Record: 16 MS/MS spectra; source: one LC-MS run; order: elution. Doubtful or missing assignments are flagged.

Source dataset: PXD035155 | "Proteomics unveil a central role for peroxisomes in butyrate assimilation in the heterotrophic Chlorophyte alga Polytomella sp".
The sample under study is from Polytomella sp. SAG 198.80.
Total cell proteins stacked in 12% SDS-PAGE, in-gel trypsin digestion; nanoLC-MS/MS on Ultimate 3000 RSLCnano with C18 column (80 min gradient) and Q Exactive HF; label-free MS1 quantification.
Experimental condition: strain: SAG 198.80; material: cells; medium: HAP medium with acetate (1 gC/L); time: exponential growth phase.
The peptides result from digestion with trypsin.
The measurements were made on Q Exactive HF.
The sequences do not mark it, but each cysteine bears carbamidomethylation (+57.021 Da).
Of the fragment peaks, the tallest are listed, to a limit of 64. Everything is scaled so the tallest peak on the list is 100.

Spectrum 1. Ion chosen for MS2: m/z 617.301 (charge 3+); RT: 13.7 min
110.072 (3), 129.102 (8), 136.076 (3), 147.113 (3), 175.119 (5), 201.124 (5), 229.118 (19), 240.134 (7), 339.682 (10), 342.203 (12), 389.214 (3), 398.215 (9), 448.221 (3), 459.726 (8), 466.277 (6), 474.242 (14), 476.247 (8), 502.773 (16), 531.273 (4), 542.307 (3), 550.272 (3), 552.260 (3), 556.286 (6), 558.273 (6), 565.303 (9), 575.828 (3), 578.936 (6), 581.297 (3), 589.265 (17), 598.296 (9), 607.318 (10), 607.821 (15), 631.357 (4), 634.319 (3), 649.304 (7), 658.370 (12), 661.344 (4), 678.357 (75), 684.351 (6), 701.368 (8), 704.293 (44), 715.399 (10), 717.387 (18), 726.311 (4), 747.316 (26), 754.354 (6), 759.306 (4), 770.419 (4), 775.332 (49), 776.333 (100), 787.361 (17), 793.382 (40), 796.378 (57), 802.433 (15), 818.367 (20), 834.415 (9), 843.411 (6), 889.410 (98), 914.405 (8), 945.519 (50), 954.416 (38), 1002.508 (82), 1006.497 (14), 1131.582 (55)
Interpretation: EKPSASGWNVDPDYKR selected as M+1 [highly likely]
Cleavages seen: 6 of 15
Ion assignments: 175.12 [y(1)] | 466.28 [y(3)] | 678.36 [y(5)] | 339.68 [y(5) 2+] | 793.38 [y(6)] | 1006.50 [y(8)] | 796.38 [y(14) 2+] | 240.13 [b(2)-H2O] | 136.08 [immonium Y]

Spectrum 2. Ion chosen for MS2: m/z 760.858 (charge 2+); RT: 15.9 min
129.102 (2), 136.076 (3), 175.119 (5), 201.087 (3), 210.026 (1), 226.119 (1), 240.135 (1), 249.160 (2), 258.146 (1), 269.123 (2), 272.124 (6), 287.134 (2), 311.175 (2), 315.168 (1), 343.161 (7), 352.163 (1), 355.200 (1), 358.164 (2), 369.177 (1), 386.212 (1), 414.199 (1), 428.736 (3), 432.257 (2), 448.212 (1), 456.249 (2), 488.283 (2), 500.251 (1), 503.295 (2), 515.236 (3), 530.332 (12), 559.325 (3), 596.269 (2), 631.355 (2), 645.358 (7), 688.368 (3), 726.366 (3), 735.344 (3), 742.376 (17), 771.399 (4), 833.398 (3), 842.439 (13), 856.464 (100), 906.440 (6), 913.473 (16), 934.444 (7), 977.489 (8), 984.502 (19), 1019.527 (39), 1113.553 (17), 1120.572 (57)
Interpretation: AEAAEAAAM(+15.99)EAAIER selected as M+1 [highly likely]
Cleavages seen: 8 of 14
Ion assignments: 175.12 [y(1)] | 488.28 [y(4)] | 559.33 [y(5)] | 688.37 [y(6)] | 906.44 [y(8)] | 201.09 [b(2)] | 272.12 [b(3)] | 343.16 [b(4)] | 287.13 [y(2)-NH3] | 771.40 [y(7)-CH4SO] | 842.44 [y(8)-CH4SO] | 913.47 [y(9)-CH4SO] | 1113.55 [y(11)-CH4SO] | 596.27 [b(7)-H2O] | 315.17 [a(4)]

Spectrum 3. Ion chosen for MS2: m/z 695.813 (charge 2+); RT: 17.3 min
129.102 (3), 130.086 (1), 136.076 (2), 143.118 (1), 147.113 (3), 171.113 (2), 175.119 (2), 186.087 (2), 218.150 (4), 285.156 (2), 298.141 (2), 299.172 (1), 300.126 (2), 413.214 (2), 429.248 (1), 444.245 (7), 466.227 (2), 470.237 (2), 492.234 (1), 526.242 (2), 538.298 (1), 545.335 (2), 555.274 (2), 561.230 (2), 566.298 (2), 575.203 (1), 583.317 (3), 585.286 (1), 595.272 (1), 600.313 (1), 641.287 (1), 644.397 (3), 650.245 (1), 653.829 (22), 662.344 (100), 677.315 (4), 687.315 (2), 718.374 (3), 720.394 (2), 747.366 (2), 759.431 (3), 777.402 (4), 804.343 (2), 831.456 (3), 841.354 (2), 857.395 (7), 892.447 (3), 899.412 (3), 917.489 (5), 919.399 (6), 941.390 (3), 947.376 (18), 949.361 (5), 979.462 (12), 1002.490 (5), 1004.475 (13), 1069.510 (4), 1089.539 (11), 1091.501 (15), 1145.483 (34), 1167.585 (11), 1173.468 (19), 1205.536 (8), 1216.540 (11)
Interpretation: ANNSFYVEPEAK plus a sodium ion in place of a proton (+21.982 Da), site not determined [highly likely]
Ion assignments: 147.11 [y(1)] | 218.15 [y(2)] | 444.25 [y(4)] | 595.27 [y(5)] | 857.40 [y(7)] | 1004.48 [y(8)] | 1091.50 [y(9)] | 1205.54 [y(10)] | 186.09 [b(2)] | 300.13 [b(3)] | 947.38 [b(8)] | 1173.47 [b(10)] | 129.10 [y(1)-H2O] | 130.09 [y(1)-NH3] | 677.32 [y(6)-NH3] | 1145.48 [a(10)] | 687.32 [prec-NH3 2+] | 298.14 [int(PEA)] | 561.23 [int(FYVE(+21.98))] | 136.08 [immonium Y]

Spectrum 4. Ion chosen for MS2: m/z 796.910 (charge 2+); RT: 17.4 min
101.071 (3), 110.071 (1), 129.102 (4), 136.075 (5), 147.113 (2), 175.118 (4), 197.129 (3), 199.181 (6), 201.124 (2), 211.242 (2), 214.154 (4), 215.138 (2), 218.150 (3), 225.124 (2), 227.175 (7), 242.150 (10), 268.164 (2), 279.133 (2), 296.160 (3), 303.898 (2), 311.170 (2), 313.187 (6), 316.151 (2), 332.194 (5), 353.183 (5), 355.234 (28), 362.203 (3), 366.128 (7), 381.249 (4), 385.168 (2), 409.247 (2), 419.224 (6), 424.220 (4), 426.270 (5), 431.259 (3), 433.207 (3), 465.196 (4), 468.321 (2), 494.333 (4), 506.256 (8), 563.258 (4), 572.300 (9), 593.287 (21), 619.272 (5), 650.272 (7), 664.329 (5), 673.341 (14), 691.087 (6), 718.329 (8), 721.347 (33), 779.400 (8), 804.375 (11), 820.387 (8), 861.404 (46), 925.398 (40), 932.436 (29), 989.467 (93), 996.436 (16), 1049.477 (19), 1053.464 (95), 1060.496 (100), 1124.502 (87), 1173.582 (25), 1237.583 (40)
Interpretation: LLQLAGAGM(+15.99)GASSGGSAK selected as M+1 [almost certain]
Cleavages seen: 14 of 17
Ion assignments: 147.11 [y(1)] | 218.15 [y(2)] | 362.20 [y(4)] | 419.22 [y(5)] | 506.26 [y(6)] | 593.29 [y(7)] | 664.33 [y(8)] | 721.35 [y(9)] | 925.40 [y(11)] | 996.44 [y(12)] | 1053.46 [y(13)] | 1124.50 [y(14)] | 1237.58 [y(15)] | 227.18 [b(2)] | 355.23 [b(3)] | 468.32 [b(4)] | 1173.58 [b(13)] | 129.10 [y(1)-H2O] | 201.12 [y(2)-NH3] | 861.40 [y(11)-CH4SO] | 932.44 [y(12)-CH4SO] | 989.47 [y(13)-CH4SO] | 1060.50 [y(14)-CH4SO] | 199.18 [a(2)] | 214.15 [int(LQ-CO)] | 242.15 [int(LQ)] | 313.19 [int(QLA)] | 426.27 [int(LQLA)] | 101.07 [immonium Q]

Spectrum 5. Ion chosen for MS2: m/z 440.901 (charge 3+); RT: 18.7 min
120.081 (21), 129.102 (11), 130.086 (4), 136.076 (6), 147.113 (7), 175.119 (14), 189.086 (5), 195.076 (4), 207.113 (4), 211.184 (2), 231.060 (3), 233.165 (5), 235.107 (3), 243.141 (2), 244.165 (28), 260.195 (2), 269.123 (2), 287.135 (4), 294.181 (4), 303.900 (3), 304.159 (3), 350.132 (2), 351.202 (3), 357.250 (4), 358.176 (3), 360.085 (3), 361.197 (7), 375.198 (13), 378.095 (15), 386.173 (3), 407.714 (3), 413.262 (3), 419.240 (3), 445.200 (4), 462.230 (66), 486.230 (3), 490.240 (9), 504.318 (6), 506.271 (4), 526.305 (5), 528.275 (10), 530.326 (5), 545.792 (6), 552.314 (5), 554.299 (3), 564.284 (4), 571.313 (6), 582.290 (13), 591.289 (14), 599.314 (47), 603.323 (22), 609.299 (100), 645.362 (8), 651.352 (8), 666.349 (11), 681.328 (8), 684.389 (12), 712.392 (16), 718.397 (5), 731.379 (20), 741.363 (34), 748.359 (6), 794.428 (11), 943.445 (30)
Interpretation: KNLN(+0.98)GAIFSAER [highly likely] / KN(+0.98)LNGAIFSAER [less likely]
Cleavages seen: 7 of 11
Ion assignments for the first candidate: 175.12 [y(1)] | 304.16 [y(2)] | 375.20 [y(3)] | 462.23 [y(4)] | 609.30 [y(5)] | 528.28 [b(5)] | 599.31 [b(6)] | 712.39 [b(7)] | 287.14 [y(2)-NH3] | 445.20 [y(4)-NH3] | 591.29 [y(5)-H2O] | 582.29 [b(6)-NH3] | 207.11 [int(FS-CO)] | 235.11 [int(FS)] | 120.08 [immonium F]

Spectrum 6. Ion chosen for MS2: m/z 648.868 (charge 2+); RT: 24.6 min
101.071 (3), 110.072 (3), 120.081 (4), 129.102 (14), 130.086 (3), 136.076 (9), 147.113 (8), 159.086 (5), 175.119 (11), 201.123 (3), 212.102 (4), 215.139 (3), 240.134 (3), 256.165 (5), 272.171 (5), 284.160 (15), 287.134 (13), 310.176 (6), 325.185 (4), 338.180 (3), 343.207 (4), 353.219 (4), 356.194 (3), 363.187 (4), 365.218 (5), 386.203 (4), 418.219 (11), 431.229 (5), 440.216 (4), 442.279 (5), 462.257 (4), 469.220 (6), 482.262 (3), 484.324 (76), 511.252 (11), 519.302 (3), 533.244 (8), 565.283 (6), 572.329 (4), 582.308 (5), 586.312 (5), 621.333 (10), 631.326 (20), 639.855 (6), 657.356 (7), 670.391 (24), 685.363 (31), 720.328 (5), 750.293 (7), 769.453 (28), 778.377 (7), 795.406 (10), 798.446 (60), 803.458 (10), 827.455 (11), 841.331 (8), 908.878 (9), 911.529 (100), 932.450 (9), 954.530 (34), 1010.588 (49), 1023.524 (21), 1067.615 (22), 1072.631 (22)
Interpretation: TGQVLLNEVAPR [almost certain]
Cleavages seen: 8 of 11
Ion assignments: 175.12 [y(1)] | 272.17 [y(2)] | 343.21 [y(3)] | 442.28 [y(4)] | 685.36 [y(6)] | 798.45 [y(7)] | 911.53 [y(8)] | 287.13 [b(3)] | 386.20 [b(4)] | 954.53 [b(9)] | 482.26 [b(5)-NH3] | 639.86 [prec-H2O 2+] | 101.07 [immonium Q]

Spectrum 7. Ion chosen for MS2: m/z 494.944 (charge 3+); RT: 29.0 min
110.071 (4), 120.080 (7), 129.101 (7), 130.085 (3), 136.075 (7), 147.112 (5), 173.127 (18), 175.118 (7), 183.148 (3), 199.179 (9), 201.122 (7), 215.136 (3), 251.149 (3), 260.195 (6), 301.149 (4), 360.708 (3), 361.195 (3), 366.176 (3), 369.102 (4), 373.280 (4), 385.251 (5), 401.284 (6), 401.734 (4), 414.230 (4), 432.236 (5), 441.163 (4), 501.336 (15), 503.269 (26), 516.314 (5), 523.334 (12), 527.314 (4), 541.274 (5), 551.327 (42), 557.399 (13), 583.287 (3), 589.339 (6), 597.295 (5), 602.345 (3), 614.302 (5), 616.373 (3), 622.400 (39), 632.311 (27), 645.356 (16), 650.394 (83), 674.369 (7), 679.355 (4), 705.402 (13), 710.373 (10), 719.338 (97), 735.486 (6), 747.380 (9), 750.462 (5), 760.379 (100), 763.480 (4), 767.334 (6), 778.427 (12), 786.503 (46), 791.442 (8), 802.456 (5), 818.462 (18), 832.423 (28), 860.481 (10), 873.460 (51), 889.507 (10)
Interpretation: SRPPLVISEAAWR selected as M+1 [almost certain]
Cleavages seen: 8 of 12
Ion assignments: 175.12 [y(1)] | 361.20 [y(2)] | 432.24 [y(3)] | 503.27 [y(4)] | 632.31 [y(5)] | 719.34 [y(6)] | 832.42 [y(7)] | 551.33 [b(5)] | 650.39 [b(6)] | 763.48 [b(7)] | 614.30 [y(5)-H2O] | 645.36 [b(12)-H2O 2+] | 523.33 [a(5)] | 622.40 [a(6)] | 735.49 [a(7)]

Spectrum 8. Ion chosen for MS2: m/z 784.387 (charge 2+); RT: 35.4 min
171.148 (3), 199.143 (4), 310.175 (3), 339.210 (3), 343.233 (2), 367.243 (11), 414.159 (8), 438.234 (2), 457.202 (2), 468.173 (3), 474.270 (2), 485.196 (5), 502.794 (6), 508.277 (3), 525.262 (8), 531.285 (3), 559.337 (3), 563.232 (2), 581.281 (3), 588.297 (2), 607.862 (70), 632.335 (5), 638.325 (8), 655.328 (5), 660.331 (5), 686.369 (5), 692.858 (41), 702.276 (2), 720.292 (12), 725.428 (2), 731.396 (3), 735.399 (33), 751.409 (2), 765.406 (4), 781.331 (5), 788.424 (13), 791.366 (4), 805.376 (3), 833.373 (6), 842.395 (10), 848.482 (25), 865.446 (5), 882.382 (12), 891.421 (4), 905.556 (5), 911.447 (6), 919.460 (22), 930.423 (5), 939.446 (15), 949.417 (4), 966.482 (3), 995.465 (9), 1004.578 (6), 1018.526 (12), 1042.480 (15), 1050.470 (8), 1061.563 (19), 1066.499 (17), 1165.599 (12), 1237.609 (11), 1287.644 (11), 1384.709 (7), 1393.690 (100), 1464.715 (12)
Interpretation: AGAEGLALTFAEDGDK selected as M+3 [more likely than not]
Ion assignments: 563.23 [y(5)] | 781.33 [y(7)] | 882.38 [y(8)] | 995.47 [y(9)] | 1066.50 [y(10)]

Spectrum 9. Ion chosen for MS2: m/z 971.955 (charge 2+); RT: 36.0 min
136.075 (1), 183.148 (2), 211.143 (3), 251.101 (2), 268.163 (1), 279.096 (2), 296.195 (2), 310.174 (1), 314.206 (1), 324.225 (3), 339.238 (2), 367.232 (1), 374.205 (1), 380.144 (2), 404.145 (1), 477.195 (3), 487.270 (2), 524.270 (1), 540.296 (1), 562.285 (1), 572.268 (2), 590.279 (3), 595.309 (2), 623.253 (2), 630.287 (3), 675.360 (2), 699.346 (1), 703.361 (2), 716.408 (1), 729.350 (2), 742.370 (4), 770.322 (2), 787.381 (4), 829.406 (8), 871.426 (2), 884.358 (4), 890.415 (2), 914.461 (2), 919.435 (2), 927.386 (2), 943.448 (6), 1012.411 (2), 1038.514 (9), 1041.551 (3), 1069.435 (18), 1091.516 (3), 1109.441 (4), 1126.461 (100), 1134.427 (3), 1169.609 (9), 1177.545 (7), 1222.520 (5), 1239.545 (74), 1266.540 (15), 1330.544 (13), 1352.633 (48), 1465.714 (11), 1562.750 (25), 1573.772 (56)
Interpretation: TDYPIIIGGQNFGCGSSR selected as M+1 [almost certain]
Cleavages seen: 10 of 17
Ion assignments: 623.25 [y(6)] | 770.32 [y(7)] | 884.36 [y(8)] | 1012.41 [y(9)] | 1069.44 [y(10)] | 1126.46 [y(11)] | 1239.55 [y(12)] | 1352.63 [y(13)] | 1465.71 [y(14)] | 1562.75 [y(15)] | 380.14 [b(3)] | 477.20 [b(4)] | 590.28 [b(5)] | 703.36 [b(6)] | 1109.44 [y(11)-NH3] | 1222.52 [y(12)-NH3] | 572.27 [b(5)-H2O] | 562.29 [a(5)] | 183.15 [int(PI-CO)] | 211.14 [int(PI)] | 251.10 [int(DY-CO)] | 279.10 [int(DY)] | 324.23 [int(PII)] | 374.21 [int(YPI)] | 136.08 [immonium Y]

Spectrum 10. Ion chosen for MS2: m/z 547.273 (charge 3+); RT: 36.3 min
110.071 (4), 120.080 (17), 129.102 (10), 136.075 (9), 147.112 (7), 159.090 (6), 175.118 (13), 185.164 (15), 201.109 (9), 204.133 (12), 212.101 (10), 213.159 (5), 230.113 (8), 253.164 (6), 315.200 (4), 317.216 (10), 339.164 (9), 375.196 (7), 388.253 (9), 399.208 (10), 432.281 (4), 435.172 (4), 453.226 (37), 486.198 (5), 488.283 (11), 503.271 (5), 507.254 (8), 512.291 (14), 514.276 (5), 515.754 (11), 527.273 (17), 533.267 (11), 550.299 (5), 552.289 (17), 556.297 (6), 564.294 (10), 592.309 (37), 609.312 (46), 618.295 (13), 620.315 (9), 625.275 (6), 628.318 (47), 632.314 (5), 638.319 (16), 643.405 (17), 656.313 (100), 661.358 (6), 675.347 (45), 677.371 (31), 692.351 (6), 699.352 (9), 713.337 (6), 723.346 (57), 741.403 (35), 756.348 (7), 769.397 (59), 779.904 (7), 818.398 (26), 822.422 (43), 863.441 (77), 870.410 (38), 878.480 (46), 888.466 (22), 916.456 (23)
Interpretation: IRPCELFMCSVVK selected as M+1 [almost certain]
Cleavages seen: 7 of 12
Ion assignments: 147.11 [y(1)] | 432.28 [y(4)] | 592.31 [y(5)] | 723.35 [y(6)] | 870.41 [y(7)] | 527.27 [b(4)] | 656.31 [b(5)] | 769.40 [b(6)] | 916.46 [b(7)] | 129.10 [y(1)-H2O] | 253.16 [b(2)-NH3] | 175.12 [b(3)-H2O 2+] | 628.32 [a(5)] | 741.40 [a(6)] | 888.47 [a(7)] | 120.08 [immonium F]

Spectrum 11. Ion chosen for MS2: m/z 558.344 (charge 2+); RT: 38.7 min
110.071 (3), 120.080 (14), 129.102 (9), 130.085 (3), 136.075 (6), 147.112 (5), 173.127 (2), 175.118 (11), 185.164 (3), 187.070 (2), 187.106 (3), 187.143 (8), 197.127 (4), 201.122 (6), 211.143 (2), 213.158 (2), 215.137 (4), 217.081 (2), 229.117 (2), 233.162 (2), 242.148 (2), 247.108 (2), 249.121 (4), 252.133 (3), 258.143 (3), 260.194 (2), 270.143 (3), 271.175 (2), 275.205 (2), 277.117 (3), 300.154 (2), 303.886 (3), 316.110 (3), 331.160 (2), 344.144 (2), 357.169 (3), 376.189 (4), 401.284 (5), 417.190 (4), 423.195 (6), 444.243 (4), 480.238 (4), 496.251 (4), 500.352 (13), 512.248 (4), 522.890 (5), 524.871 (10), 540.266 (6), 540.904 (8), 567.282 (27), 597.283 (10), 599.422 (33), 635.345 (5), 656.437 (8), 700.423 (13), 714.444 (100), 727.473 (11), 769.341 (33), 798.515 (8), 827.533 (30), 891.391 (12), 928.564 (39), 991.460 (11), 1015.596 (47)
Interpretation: VSTIDVVLLR selected as M+1 [almost certain]
Cleavages seen: 8 of 9
Ion assignments: 175.12 [y(1)] | 401.28 [y(3)] | 500.35 [y(4)] | 599.42 [y(5)] | 714.44 [y(6)] | 827.53 [y(7)] | 928.56 [y(8)] | 1015.60 [y(9)] | 187.11 [b(2)] | 271.18 [y(2)-NH3] | 270.14 [b(3)-H2O] | 185.16 [int(VL-CO)] | 187.14 [int(TI-CO)] | 197.13 [int(TI-H2O)] | 201.12 [int(ID-CO)] | 213.16 [int(VL)] | 215.14 [int(TI)] | 229.12 [int(ID)]

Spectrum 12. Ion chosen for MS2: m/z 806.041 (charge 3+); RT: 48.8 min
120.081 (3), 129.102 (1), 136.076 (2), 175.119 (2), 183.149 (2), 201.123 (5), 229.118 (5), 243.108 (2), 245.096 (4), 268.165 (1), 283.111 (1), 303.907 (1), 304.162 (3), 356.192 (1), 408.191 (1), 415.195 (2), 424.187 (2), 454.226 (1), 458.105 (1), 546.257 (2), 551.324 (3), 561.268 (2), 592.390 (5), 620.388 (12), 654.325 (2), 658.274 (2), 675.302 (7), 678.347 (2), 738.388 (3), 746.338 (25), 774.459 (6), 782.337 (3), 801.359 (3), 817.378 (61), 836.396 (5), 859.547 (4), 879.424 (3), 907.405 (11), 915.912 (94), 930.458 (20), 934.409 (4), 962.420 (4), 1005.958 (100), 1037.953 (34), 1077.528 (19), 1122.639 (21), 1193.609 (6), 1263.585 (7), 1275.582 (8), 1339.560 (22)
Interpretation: DLLPM(+15.99)PGIYDADFIAANQEER with a sodium ion in place of a proton (+21.982 Da); the site is not settled [highly likely]
Ion assignments: 175.12 [y(1)] | 304.16 [y(2)] | 561.27 [y(4)] | 675.30 [y(5)] | 746.34 [y(6)] | 817.38 [y(7)] | 930.46 [y(8)] | 1077.53 [y(9)] | 1263.59 [y(11)] | 782.34 [y(13) 2+] | 915.91 [y(16) 2+] | 1037.95 [y(18) 2+] | 229.12 [b(2)] | 1339.56 [b(12)] | 415.20 [y(3)-H2O] | 658.27 [y(5)-NH3] | 907.41 [y(16)-NH3 2+] | 1005.96 [y(18)-CH4SO 2+] | 1275.58 [b(12)-CH4SO] | 201.12 [a(2)] | 243.11 [int(NQ)] | 245.10 [int(PM(+15.99))] | 268.17 [int(PGI)] | 120.08 [immonium F] | 136.08 [immonium Y]

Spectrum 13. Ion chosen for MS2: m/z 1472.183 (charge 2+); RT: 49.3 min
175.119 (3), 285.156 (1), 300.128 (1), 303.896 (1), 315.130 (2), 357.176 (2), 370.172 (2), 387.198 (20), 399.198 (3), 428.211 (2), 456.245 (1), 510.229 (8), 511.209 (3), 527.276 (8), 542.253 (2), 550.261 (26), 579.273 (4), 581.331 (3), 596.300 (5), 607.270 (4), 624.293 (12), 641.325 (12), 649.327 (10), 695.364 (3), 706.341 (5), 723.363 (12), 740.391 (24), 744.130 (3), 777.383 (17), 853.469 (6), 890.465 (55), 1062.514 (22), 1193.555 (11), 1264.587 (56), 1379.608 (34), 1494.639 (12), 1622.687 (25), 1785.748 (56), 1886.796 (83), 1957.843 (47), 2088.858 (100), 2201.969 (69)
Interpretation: VIENANVIMATYQDDAMGDIQVYPDR selected as M+2 [almost certain]
Cleavages seen: 20 of 25
Ion assignments: 175.12 [y(1)] | 387.20 [y(3)] | 550.26 [y(4)] | 649.33 [y(5)] | 777.38 [y(6)] | 890.47 [y(7)] | 1062.51 [y(9)] | 1193.56 [y(10)] | 1264.59 [y(11)] | 1379.61 [y(12)] | 1494.64 [y(13)] | 1622.69 [y(14)] | 1785.75 [y(15)] | 1886.80 [y(16)] | 1957.84 [y(17)] | 2088.86 [y(18)] | 2201.97 [y(19)] | 456.25 [b(4)] | 527.28 [b(5)] | 641.33 [b(6)] | 740.39 [b(7)] | 853.47 [b(8)] | 370.17 [y(3)-NH3] | 624.29 [b(6)-NH3] | 723.36 [b(7)-NH3] | 300.13 [int(NAN)] | 315.13 [int(ENA)] | 357.18 [int(IEN)] | 399.20 [int(NANV)] | 428.21 [int(IENA)]

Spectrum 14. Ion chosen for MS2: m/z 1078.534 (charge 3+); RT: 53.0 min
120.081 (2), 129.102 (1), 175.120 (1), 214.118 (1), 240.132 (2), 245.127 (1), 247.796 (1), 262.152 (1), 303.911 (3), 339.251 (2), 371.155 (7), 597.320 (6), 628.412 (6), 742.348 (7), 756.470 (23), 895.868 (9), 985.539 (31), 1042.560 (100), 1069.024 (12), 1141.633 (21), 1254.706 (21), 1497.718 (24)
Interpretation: VNFNQGVTAICECPTGDILVGGGDGALQVLR selected as M+3 [more likely than not] / VNFN(+0.98)QGVTAICECPTGDILVGGGDGALQVLR selected as M+2 [less likely]
Ion assignments for the first candidate: 175.12 [y(1)] | 628.41 [y(5)] | 756.47 [y(7)] | 985.54 [y(10)] | 1042.56 [y(11)] | 1141.63 [y(12)] | 1254.71 [y(13)] | 214.12 [b(2)] | 742.35 [b(7)-NH3] | 371.16 [int(PTGD)] | 597.32 [int(PTGDIL)] | 120.08 [immonium F]

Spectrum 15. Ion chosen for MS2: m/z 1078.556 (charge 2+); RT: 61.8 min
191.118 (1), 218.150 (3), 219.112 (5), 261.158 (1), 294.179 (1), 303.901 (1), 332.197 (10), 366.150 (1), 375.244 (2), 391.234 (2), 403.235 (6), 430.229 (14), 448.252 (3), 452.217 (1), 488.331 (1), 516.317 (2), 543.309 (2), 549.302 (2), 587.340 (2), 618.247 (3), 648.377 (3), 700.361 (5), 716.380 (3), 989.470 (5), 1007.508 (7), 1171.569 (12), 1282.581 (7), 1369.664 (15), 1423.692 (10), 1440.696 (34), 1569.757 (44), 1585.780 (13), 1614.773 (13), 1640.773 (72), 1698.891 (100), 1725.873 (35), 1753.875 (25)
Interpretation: AFLALAEASQFPITMLPDAK and a sodium ion in place of a proton (+21.982 Da), position not fixed by the fragments [highly likely]
Ion assignments: 218.15 [y(2)] | 452.22 [y(4)] | 1007.51 [y(9)] | 1369.66 [y(12)] | 1440.70 [y(13)] | 1569.76 [y(14)] | 1640.77 [y(15)] | 1753.88 [y(16)] | 219.11 [b(2)] | 332.20 [b(3)] | 403.24 [b(4)] | 516.32 [b(5)] | 1423.69 [y(13)-NH3] | 191.12 [a(2)] | 261.16 [int(FL)]

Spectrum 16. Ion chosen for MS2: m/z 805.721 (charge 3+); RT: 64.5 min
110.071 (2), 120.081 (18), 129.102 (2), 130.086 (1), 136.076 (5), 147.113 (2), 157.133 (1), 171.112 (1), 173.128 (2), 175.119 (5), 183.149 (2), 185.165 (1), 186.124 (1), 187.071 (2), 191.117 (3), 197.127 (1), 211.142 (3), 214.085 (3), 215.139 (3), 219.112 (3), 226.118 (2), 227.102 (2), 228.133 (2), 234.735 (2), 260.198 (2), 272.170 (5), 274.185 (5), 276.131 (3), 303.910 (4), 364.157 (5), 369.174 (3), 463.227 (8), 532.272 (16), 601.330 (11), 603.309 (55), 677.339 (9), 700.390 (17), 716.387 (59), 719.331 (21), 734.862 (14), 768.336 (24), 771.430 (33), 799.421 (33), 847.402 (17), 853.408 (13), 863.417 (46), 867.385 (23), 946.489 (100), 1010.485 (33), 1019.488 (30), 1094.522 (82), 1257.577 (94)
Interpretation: FAGEPEHVINYFFM(+15.99)IAEEVR selected as M+1 [almost certain]
Cleavages seen: 13 of 19
Ion assignments: 175.12 [y(1)] | 274.19 [y(2)] | 532.27 [y(4)] | 603.31 [y(5)] | 716.39 [y(6)] | 863.42 [y(7)] | 1010.49 [y(8)] | 219.11 [b(2)] | 276.13 [b(3)] | 768.34 [b(7)] | 867.39 [b(8)] | 1094.52 [b(10)] | 1257.58 [b(11)] | 799.42 [y(7)-CH4SO] | 946.49 [y(8)-CH4SO] | 191.12 [a(2)] | 187.07 [int(GE)] | 227.10 [int(EP)] | 228.13 [int(IN)] | 364.16 [int(PEH)] | 463.23 [int(PEHV)] | 110.07 [immonium H] | 120.08 [immonium F] | 136.08 [immonium Y]